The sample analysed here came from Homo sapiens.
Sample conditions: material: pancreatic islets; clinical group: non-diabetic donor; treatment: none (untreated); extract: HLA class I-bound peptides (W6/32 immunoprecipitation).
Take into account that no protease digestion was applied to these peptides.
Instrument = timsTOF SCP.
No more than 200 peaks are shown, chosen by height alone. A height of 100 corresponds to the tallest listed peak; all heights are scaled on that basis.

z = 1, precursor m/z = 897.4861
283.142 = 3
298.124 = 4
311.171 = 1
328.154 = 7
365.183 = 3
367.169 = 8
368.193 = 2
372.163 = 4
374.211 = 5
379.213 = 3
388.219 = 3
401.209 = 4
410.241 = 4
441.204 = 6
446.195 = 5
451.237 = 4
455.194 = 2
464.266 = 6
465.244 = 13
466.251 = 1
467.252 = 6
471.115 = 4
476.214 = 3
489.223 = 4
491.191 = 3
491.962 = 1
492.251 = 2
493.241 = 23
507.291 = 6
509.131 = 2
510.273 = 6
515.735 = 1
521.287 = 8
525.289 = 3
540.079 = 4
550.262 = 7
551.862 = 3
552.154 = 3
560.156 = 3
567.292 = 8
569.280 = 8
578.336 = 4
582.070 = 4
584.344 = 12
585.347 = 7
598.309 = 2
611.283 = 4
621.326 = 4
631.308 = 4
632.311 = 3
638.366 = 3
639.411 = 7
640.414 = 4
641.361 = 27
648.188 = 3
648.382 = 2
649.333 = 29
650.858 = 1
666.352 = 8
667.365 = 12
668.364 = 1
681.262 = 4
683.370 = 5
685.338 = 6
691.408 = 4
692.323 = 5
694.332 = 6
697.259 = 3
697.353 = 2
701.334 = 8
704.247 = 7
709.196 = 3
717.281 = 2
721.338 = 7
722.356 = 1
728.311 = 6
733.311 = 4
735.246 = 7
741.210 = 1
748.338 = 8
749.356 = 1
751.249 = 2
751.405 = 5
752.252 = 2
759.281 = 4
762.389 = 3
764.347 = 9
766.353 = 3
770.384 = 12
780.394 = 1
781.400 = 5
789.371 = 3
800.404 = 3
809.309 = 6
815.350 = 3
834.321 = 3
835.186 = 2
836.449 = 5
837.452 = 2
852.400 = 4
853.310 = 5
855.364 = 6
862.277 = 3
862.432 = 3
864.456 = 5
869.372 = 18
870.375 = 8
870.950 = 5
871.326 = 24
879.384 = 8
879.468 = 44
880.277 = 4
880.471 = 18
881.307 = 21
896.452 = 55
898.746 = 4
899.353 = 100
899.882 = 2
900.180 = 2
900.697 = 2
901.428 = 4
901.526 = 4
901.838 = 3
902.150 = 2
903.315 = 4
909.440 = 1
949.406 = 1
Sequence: QQGPVGVNV (0.99)
PTMs: none
Theoretical neutral mass: 896.4716 Da
Intensity explained: 24%
Backbone bonds with an ion: 6 of 8
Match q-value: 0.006
Species: Homo sapiens
Fragment matches:
283.142: internal-QGP
311.171: internal-GPVG
388.219: y(4)
492.251: b(5)-H2O
493.241: b(5)-NH3
510.273: b(5)
550.262: b(6)-NH3
567.292: b(6)
584.344: y(6)
585.347: y(6) M+1
638.366: a(7)
641.361: y(7)
649.333: b(7)-NH3
666.352: b(7)
762.389: b(8)-H2O
780.394: b(8)
879.468: prec-H2O
880.471: prec-H2O M+1